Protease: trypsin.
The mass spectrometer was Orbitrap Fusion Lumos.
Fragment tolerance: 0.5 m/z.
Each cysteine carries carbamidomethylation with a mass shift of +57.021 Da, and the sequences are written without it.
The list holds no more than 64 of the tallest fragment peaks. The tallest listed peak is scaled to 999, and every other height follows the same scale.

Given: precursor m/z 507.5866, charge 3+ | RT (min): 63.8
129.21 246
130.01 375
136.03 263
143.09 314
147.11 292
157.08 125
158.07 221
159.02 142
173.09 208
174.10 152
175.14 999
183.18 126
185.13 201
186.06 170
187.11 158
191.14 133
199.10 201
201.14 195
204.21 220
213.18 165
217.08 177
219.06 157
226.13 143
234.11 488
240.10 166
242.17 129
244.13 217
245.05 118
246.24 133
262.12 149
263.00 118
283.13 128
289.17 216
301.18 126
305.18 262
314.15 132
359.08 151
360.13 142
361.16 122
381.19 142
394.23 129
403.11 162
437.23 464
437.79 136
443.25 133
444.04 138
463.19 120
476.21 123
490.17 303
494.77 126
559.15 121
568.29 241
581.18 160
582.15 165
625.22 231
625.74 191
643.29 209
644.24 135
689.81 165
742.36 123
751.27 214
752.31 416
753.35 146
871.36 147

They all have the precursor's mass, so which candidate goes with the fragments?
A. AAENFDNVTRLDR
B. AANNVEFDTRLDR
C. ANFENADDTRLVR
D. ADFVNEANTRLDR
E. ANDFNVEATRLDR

A fits best. The matched b and y ions number 9 for A, 5 for B, 4 for C, 4 for D and 5 for E.

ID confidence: 99%
Peak identities: {"175.14": "y1", "403.11": "y3", "437.23": "y7²⁺", "494.77": "y8²⁺", "568.29": "y9²⁺", "625.22": "y10²⁺", "689.81": "y11²⁺", "143.09": "b2", "157.08": "y1-H2O", "244.13": "a3"}